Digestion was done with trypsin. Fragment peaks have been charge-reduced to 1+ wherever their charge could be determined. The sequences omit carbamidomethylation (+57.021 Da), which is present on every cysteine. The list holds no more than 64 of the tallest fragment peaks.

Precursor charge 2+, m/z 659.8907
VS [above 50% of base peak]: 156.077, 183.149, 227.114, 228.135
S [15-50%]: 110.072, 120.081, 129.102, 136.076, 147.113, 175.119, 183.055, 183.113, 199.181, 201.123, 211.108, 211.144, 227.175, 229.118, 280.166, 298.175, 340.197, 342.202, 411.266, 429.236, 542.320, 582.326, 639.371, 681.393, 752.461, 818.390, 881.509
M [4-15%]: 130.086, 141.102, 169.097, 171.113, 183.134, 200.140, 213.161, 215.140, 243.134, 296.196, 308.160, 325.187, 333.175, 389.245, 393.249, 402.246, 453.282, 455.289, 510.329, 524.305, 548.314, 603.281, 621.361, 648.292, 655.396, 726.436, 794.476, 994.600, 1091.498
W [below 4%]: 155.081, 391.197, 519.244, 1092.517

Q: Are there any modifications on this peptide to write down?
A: Nope.

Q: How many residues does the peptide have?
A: The peptide has 12 residues.

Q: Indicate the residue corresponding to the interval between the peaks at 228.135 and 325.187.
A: Here the gap is 97.052, a match for proline (P) with its residue mass of 97.053.

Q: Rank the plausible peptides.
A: INPLSLVEIIAH - 99%

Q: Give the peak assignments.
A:
m/z 110.072: immonium H
m/z 156.077: y1
m/z 200.140: a2
m/z 211.108: b2-NH3
m/z 227.114: y2
m/z 228.135: b2
m/z 280.166: int(PLS-H2O)
m/z 298.175: int(PLS)
m/z 308.160: b3-NH3
m/z 325.187: b3
m/z 340.197: y3
m/z 342.202: int(LVE)
m/z 429.236: int(SLVE)
m/z 453.282: y4
m/z 455.289: int(LVEI)
m/z 510.329: int(PLSLV)
m/z 582.326: y5
m/z 621.361: b6-NH3
m/z 639.371: int(PLSLVE)
m/z 681.393: y6
m/z 794.476: y7
m/z 881.509: y8
m/z 994.600: y9

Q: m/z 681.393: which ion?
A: The m/z 681.393 peak is y6, meaning the last 6 residues (VEIIAH), charge 1+.

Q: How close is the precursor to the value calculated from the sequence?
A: Calculated m/z 659.8901 implies an error of +0.9 ppm.

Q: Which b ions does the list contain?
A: b2 and b3.

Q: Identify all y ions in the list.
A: y1, y2, y3, y4, y5, y6, y7, y8 and y9.